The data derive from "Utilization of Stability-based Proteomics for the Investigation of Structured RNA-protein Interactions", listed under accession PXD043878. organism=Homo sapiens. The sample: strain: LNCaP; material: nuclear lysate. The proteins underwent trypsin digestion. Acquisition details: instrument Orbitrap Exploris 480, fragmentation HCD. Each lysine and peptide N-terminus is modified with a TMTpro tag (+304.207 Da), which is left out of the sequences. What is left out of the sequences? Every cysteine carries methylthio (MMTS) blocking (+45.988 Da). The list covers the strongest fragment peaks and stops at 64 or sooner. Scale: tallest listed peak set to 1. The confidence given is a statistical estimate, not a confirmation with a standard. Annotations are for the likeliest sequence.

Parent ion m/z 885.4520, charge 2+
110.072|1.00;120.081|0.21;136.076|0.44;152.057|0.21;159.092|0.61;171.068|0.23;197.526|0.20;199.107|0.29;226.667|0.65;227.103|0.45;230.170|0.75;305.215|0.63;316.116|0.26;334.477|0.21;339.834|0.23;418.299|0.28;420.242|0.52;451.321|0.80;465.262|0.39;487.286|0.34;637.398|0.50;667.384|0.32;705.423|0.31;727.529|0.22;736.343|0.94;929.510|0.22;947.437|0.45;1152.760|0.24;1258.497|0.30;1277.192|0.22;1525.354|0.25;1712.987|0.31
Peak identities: 451.321 (y1); 637.398 (y2); 420.242 (b1); 736.343 (b4); 947.437 (b6); 159.092 (imm. W); 305.215 (cleaved tag)
Candidate peptides:
#1 DNSDPNWWK - 0.99
Modifications: only the fixed ones
Monoisotopic mass: 1768.9030 Da
Share of listed intensity explained: 34%
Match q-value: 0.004
Source protein: Growth factor receptor-bound protein 2 (GRB2, P62993)
Taxon: Homo sapiens
Precursor neutral mass: 1768.889 Da
Residues whose order the peaks leave open: N2-D4, P5-N6